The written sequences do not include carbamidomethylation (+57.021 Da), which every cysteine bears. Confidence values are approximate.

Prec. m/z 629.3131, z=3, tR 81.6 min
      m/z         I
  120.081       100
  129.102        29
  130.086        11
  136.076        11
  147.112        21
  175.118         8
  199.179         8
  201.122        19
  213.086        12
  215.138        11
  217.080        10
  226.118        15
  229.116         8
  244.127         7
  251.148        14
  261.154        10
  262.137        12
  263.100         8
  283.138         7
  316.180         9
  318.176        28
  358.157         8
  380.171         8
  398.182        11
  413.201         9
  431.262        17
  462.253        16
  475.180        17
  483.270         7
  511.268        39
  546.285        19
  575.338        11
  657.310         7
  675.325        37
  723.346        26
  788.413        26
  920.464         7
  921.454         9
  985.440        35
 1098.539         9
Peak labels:
  147.112 y1
  261.154 y2
  318.176 y3
  431.262 y4
  546.285 y5
  675.325 y6
  788.413 y7
  251.148 b2
  398.182 b3
  511.268 b4
  723.346 b6
  985.440 b8
  1098.539 b9
  129.102 y1-18
  130.086 y1-17
  244.127 y2-17
  657.310 y6-18
  380.171 b3-18
  483.270 a4
  201.122 int. DL-28
  213.086 int. PD
  229.116 int. DL
  263.100 int. DF
  358.157 int. LED
  475.180 int. PDFD
  120.081 imm F
Proposed sequence: HLM(ox)LPDFDLLEDIGNK (prob. 99%)
Modified residues: oxidation on M3; Chemical formula: C84H132N20O27S; Calculated mass: 1884.9292 Da; Precursor mass error: -6.2 ppm; Bonds covered: 12 of 15; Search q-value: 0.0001; From protein: X-ray repair cross-complementing protein 5 (Xrcc5, P27641); Precursor neutral mass: 1884.917 Da; Order taken from the database: H1-L2, P5-D6, F7-D8

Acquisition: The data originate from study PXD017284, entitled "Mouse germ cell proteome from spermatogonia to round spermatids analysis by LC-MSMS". The sample derives from Mus musculus. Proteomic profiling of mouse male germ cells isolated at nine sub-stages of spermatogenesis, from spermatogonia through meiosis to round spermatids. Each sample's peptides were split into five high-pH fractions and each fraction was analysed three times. Experimental condition: material: male germ cells; fraction: fraction 2. Digestion was done with trypsin. The measurements used Q Exactive HF as the mass spectrometer and HCD for fragmentation.